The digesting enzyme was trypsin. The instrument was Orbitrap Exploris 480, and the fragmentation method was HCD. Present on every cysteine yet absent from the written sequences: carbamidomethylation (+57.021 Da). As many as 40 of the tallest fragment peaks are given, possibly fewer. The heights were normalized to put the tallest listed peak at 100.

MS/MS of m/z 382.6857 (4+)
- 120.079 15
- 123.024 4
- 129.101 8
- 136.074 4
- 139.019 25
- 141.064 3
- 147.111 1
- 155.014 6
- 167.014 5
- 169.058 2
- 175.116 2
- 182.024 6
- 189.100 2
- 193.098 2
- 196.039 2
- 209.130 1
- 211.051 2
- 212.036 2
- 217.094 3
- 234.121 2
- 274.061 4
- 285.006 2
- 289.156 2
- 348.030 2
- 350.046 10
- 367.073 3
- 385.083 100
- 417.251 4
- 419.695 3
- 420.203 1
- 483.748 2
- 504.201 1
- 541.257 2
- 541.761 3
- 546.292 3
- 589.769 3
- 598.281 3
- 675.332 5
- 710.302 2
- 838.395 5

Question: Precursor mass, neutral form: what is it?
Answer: Mass (neutral) 1526.714 Da, computed as (m/z − 1.00728) × 4.

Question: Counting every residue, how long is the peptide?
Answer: The peptide has 12 residues.

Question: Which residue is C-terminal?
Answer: Lysine [K].

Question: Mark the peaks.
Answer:
147.111 y1
417.251 y3
209.130 y3++
546.292 y4
675.332 y5
838.395 y6
483.748 y7++
541.257 y8++
598.281 y9++
129.101 y1-H2O
589.769 y9-NH3++
169.058 b2-NH3
120.079 F immonium
136.074 Y immonium

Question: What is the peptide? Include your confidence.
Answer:
#1 ANFNDKYEENRK - 0.99

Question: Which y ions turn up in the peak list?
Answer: y1, y3, y4, y5, y6, y7, y8 and y9.

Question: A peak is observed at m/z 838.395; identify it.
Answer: m/z 838.395 is y6: the last 6 residues (YEENRK), charge 1+.

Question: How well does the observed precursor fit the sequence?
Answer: By calculation the m/z is 382.6851, which means an error of +1.5 ppm.